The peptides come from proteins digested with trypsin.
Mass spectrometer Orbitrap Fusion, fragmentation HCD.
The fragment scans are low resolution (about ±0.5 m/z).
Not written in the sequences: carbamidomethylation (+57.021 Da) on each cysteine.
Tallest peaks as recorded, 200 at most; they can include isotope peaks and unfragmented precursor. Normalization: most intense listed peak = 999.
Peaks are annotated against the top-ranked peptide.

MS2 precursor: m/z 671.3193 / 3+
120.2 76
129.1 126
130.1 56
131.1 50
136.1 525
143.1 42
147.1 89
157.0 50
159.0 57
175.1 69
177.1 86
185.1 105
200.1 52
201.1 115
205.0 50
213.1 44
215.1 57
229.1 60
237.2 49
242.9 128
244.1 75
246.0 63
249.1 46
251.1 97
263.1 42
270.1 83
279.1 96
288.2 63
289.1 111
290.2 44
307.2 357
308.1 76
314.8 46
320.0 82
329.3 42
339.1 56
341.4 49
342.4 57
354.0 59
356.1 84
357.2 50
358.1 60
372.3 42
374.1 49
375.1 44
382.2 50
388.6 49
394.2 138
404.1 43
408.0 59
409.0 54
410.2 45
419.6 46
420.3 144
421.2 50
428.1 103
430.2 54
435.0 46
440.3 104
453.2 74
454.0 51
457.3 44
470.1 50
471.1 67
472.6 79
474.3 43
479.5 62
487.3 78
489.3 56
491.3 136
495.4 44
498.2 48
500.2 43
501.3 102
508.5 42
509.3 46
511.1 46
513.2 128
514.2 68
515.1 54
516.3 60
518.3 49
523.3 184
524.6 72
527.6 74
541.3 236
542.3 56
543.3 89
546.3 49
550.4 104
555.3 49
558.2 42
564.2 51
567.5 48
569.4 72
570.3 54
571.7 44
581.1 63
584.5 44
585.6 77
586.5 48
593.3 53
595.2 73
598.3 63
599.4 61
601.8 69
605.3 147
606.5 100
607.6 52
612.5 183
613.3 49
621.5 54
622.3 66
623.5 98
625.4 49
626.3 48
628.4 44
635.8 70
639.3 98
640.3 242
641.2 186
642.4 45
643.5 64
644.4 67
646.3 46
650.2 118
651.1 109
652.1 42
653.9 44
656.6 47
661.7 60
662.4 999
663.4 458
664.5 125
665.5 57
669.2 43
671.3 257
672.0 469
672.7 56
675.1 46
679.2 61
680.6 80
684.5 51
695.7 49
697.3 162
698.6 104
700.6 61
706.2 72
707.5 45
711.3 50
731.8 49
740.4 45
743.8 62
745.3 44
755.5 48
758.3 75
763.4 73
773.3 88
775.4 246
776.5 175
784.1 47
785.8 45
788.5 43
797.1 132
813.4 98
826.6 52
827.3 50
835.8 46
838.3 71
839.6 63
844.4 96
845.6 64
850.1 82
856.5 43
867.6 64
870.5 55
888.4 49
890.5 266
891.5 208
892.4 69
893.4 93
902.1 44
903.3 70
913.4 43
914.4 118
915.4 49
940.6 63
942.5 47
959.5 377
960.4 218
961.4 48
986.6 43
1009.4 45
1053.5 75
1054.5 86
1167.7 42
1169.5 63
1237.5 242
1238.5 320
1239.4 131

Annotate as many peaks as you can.
136.1 imm. Y
147.1 y1
307.2 y2
420.3 y3
421.2 y3 iso1
428.1 b5
491.3 y4
523.3 b6-H2O
541.3 b6
542.3 b6 iso1
605.3 y5
640.3 b7
662.4 y6
663.4 y6 iso1
697.3 b8
775.4 y7
797.1 b16++
844.4 b9
845.6 b9 iso1
890.5 y8
959.5 b10
960.4 b10 iso1
1237.5 b12

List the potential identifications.
APDGSIVGFDYDIGNALCK (prob. 0.99)